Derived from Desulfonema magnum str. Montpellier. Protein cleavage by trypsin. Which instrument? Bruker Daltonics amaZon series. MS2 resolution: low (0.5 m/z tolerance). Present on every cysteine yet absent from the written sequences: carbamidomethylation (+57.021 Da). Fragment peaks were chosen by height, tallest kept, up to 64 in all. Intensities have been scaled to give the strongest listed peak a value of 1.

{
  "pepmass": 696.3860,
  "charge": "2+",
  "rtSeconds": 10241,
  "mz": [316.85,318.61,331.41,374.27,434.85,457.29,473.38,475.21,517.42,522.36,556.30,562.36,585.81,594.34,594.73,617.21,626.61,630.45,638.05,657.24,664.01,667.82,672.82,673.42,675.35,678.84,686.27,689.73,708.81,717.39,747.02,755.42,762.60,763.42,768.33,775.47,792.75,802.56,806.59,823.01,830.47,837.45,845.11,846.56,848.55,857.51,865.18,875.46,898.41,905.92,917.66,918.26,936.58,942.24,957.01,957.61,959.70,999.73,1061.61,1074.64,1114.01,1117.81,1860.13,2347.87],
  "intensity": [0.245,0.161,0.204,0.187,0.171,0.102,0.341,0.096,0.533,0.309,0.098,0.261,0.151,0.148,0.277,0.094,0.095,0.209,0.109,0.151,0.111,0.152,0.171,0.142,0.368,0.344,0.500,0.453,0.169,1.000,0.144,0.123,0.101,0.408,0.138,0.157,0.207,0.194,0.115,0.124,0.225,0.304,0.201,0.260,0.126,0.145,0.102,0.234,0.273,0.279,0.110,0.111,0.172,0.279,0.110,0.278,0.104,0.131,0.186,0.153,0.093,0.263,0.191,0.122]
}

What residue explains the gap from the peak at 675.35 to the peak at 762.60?
Observed difference: 87.25. Matching residue: serine (S). Residue mass: 87.03.

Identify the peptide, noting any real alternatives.
1. GFLDELSLDALAK [near certain]

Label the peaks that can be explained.
y3 at 331.41, y5 at 517.42, b5 at 562.36, y11^2 at 594.73, y6 at 630.45, b6-H2O at 657.24, y12^2 at 667.82, b6 at 675.35, y7 at 717.39, b7 at 762.60, y8 at 830.47, b8-H2O at 857.51, b8 at 875.46, y9 at 959.70, b10 at 1061.61, y10 at 1074.64

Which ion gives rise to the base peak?
mz=717.39; ion=y7; description=the last 7 residues (SLDALAK), charge 1+

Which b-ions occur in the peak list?
b5, b6, b7, b8 and b10.

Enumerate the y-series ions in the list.
y3, y5, y6, y7, y8, y9, y10, y11 and y12.

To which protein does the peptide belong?
ATP synthase subunit alpha (atpA, A0A975BXY0), residues 452 to 464.